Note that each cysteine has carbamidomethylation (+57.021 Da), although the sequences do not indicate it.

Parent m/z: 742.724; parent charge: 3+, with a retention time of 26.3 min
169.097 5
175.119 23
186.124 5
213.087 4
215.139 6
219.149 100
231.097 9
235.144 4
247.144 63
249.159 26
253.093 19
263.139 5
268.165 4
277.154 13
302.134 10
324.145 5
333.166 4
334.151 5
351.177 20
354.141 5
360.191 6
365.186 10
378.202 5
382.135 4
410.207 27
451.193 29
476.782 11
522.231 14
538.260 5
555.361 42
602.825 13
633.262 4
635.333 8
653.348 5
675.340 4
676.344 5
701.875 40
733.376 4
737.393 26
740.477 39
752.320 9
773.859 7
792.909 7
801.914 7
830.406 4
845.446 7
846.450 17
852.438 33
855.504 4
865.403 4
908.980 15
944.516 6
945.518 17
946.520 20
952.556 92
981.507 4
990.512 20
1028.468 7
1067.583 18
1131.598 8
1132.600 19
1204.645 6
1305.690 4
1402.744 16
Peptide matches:
  FVYLTEAPTHDPDGKPAVIR (prob. 99%)
Molecular formula: C102H156N26O30
Calculated monoisotopic mass: 2225.1481 Da
Bond coverage: 14 of 19
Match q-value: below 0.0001
Organism: Aliivibrio salmonicida
Residues whose order the peaks leave open: F1-V2, G14-K15, P16-I19
Matched peaks:
169.097 → internal-AP
175.119 → y1+
186.124 → internal-GK
213.087 → internal-DP
215.139 → internal-LT
219.149 → a2+
231.097 → internal-TE
235.144 → internal-VY-CO
247.144 → b2+
249.159 → internal-YL-CO
253.093 → internal-HD
263.139 → internal-VY
268.165 → internal-PAV
277.154 → internal-YL
302.134 → internal-TEA
354.141 → internal-THD
360.191 → internal-YLT-H2O
378.202 → internal-YLT
410.207 → b3+
451.193 → internal-PTHD
476.782 → y9++
555.361 → y5+
602.825 → y11++
653.348 → y12++
701.875 → y13++
737.393 → y14++
740.477 → y7+
792.909 → y15-H2O++
801.914 → y15++
852.438 → y16++
855.504 → y8+
908.980 → y17++
952.556 → y9+
981.507 → y18-H2O++
990.512 → y18++
1067.583 → y10+
1204.645 → y11+
1305.690 → y12+
1402.744 → y13+

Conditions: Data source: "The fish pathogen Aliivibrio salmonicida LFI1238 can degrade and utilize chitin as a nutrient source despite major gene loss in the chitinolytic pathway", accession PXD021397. Sample species: Aliivibrio salmonicida LFI1238. The sample: strain: LFI1238; medium: minimal medium with 1% beta-chitin as sole carbon source; time: mid-exponential phase. The protease here was trypsin. For these measurements the instrument was Q Exactive and fragmentation was done by HCD.